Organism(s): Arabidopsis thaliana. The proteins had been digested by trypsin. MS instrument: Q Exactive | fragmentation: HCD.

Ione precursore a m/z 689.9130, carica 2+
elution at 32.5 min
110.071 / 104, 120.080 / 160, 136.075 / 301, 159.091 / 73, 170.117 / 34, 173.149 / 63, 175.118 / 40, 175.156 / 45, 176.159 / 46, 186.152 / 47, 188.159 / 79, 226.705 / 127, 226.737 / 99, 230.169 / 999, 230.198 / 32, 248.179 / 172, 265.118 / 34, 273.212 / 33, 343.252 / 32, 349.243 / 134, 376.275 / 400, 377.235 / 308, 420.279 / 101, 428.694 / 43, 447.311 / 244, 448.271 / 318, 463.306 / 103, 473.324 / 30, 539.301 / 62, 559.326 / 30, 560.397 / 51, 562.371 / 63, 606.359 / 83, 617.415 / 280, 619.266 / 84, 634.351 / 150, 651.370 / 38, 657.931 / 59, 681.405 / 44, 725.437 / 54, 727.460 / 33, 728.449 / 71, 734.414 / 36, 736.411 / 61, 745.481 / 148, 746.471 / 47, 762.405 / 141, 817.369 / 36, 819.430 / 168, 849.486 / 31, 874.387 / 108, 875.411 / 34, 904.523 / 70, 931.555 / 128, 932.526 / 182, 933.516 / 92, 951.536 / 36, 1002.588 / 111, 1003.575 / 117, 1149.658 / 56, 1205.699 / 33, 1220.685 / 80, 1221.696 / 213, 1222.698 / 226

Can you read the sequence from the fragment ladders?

In neutral form, the 2+ precursor at m/z 689.9130 has a mass of 1377.811 Da.

y ladder as read from the C-terminus, with water plus a proton (19.018) as the base:
y1 376.275: +357.257 = K(+229.16)
y2 447.311: +71.036 = A
y3 560.397: +113.086 = L/I
y4 617.415: +57.018 = G
y5 745.481: +128.066 = Q
y6 931.555: +186.074 = W
y7 1002.588: +71.033 = A
MH+ exceeds the last y ion by 376.23, corresponding to F with the terminal +229.16

The b-ion series, read from the N-terminus, with a start of 1.007 (one proton):
b1 377.235: +376.228 = F with the terminal +229.16
b2 448.271: +71.036 = A
b3 634.351: +186.080 = W
b4 762.405: +128.054 = Q
b5 819.430: +57.025 = G
b6 932.526: +113.096 = L/I
b7 1003.575: +71.049 = A
Remainder from the last b ion to MH+ minus water: 357.23 = K(+229.16)

The peptide that matches is [TMT6plex]-FAWQGIAK[TMT6plex], with a calculated mass of 1377.817 Da. The ladders do not distinguish L from I.

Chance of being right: 0.99
Fragment ions:
ion	m/z
imm(F)	120.080
imm(W)	159.091
cleaved tag	230.169
a1	349.243
y1	376.275
b1	377.235
a2	420.279
y2	447.311
b2	448.271
y3	560.397
a3	606.359
y4	617.415
b3	634.351
prec-NH3²⁺	681.405
y5-NH3	728.449
a4	734.414
y5	745.481
b4	762.405
b5	819.430
a6	904.523
y6	931.555
b6	932.526
b6+i	933.516
y7	1002.588
b7	1003.575